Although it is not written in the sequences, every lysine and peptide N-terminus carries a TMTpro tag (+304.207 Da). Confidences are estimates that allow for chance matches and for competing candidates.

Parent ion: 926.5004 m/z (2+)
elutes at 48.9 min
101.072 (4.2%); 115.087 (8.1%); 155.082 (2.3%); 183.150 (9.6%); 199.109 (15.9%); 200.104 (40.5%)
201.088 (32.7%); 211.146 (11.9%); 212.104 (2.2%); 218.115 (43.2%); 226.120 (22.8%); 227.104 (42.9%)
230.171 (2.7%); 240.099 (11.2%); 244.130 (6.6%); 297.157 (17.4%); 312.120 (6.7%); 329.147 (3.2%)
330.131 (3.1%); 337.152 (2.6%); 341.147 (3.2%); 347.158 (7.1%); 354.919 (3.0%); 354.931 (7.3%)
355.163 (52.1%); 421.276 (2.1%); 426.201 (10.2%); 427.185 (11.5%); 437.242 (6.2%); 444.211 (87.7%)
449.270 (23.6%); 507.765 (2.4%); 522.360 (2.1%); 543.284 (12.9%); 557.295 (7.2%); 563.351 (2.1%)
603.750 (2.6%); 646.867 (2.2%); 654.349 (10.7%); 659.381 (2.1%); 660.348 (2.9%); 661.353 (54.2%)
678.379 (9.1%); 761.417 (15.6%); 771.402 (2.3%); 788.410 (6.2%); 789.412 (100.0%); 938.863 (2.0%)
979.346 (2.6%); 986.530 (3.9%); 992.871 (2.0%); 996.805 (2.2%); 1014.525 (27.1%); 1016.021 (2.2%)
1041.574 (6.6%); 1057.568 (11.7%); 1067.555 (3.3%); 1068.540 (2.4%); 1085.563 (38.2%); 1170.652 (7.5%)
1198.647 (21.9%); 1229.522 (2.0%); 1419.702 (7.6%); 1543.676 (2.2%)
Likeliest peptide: GSPDQPQALPLPEQA [confident, 99%]
Chemical formula: C75[13C]7H131N19[15N]2O27 | Intensity explained: 86% | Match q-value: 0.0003 | Protein: Apolipoprotein A-IV (Apoa4, P06728) | Protein's organism: Mus musculus | Measured neutral mass: 1850.986 Da | Order taken from the database: G1-S2, P3-D4, P6-Q7, Q14-A15
Fragment assignments:
* 218.115 = y(2)
* 347.158 = y(3)
* 444.211 = y(4)
* 557.295 = y(5)
* 654.349 = y(6)
* 449.270 = b(2)
* 661.353 = b(4)
* 789.412 = b(5)
* 1014.525 = b(7)
* 1085.563 = b(8)
* 1198.647 = b(9)
* 200.104 = y(2)-H2O
* 201.088 = y(2)-NH3
* 329.147 = y(3)-H2O
* 330.131 = y(3)-NH3
* 426.201 = y(4)-H2O
* 427.185 = y(4)-NH3
* 771.402 = b(5)-H2O
* 1067.555 = b(8)-H2O
* 1068.540 = b(8)-NH3
* 421.276 = a(2)
* 761.417 = a(5)
* 986.530 = a(7)
* 1057.568 = a(8)
* 1170.652 = a(9)
* 183.150 = internal LP-CO
* 199.109 = internal PE-CO
* 211.146 = internal LP
* 226.120 = internal QP
* 227.104 = internal PE
* 297.157 = internal PQA
* 337.152 = internal PEQ-H2O
* 341.147 = internal PDQ
* 355.163 = internal PEQ
* 437.242 = internal PLPE
* 101.072 = Imm-Q

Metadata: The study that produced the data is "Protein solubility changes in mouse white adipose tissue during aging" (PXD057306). This one is from Mus musculus. The study examines how protein solubility (the insoluble proteome) changes in mouse white adipose tissue with aging. Soluble and insoluble tissue fractions were labeled with 18-plex TMT, pooled into one mix, and analyzed as a series of basic pH reverse phase fractions. Sample conditions: run type: fraction series; material: white adipose tissue; fraction: basic pH reverse phase fraction 19. Proteins were proteolysed with trypsin. MS/MS on Q Exactive HF, fragmentation by HCD.